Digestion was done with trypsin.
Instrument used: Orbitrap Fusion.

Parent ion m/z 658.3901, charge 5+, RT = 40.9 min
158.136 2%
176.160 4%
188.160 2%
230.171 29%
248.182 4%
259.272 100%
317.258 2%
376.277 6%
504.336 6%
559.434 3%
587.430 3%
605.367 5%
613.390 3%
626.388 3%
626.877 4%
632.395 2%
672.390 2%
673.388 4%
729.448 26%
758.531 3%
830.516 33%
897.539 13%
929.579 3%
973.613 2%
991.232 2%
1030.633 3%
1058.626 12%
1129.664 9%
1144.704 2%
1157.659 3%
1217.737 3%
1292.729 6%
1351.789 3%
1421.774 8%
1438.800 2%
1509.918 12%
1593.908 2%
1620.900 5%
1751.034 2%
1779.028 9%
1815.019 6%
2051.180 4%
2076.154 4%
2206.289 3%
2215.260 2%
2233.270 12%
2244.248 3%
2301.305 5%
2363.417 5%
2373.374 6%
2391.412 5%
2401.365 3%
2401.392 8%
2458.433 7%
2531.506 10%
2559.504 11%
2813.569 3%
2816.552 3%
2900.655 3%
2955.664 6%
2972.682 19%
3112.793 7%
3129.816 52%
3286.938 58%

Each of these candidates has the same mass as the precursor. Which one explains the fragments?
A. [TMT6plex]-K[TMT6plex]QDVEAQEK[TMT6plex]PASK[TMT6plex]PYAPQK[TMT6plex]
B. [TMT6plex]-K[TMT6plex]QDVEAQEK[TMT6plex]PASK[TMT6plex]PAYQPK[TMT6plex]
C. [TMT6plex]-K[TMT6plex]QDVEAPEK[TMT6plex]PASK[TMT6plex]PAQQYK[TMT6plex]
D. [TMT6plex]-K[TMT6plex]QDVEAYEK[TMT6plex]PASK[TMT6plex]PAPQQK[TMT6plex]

[TMT6plex]-K[TMT6plex]QDVEAYEK[TMT6plex]PASK[TMT6plex]PAPQQK[TMT6plex], option D.

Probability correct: 0.99
Fragment assignments:
830.516	b(3)
230.171	whole tag
729.448	y(4)
897.539	y(6)
1509.918	y(10)
1058.626	b(5)
2559.504	b(15)
2531.506	a(15)
1779.028	b(9)
1129.664	b(6)
1421.774	b(8)
2458.433	y(16)
376.277	y(1)
504.336	y(2)
1292.729	b(7)
2363.417	a(13)
2391.412	b(13)
587.430	b(1)
613.390	internal K[TMT6plex]PAS
929.579	b(4)
559.434	a(1)
1030.633	a(5)
1751.034	a(9)
632.395	y(3)